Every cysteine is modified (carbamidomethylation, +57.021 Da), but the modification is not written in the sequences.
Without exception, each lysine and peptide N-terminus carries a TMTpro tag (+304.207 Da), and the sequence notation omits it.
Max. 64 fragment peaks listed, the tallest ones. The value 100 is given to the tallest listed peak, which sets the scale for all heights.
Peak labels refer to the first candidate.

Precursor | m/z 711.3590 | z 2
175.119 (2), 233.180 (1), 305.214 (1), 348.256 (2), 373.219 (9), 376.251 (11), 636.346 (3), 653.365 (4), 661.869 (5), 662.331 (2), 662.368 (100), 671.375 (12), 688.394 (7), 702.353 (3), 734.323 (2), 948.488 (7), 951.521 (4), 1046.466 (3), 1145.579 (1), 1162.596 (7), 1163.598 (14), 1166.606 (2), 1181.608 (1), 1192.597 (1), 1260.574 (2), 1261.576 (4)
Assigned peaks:
- y1 +R, 175.119
- y3 +PT, 373.219
- y6 +PPS[Phospho], 734.323
- y9 +PSQ, 1046.466
- b1 +A, 376.251
- b4 +PSQ, 688.394
- y6-H3PO4, 636.346
- y9-H3PO4, 948.488
- b7-H3PO4, 951.521
- a1, 348.256
- p-H3PO4^2, 662.368
- p-H2O^2, 702.353
- whole tag, 305.214
Best match: APSQPPS[Phospho]PTR
How sure: 70%
Also possible: none
Neutral mass: 1420.703 Da

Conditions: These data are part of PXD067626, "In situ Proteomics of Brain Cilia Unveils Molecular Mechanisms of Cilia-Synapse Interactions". The sample was obtained from Mus musculus. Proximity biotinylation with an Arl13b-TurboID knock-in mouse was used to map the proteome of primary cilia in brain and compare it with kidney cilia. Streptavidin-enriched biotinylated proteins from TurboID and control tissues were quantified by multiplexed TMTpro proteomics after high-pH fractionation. The protease here was trypsin. Fragmentation | HCD.